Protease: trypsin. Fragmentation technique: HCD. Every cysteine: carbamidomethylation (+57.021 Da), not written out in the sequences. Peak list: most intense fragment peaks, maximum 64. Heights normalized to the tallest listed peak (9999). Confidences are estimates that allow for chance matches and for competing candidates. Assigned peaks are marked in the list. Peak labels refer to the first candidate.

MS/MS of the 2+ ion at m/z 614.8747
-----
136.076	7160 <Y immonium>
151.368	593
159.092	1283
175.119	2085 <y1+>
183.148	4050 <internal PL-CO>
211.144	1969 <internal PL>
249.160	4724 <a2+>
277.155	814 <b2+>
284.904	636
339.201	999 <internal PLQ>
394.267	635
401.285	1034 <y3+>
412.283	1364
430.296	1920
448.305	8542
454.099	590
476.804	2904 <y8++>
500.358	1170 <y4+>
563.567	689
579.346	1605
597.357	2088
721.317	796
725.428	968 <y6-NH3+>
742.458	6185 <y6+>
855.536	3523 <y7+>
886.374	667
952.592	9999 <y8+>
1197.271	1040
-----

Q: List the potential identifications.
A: IYPLQNVLIR
How sure: secure

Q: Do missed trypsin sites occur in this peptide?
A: The peptide contains none.

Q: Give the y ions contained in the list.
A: y1, y3, y4, y6, y7 and y8.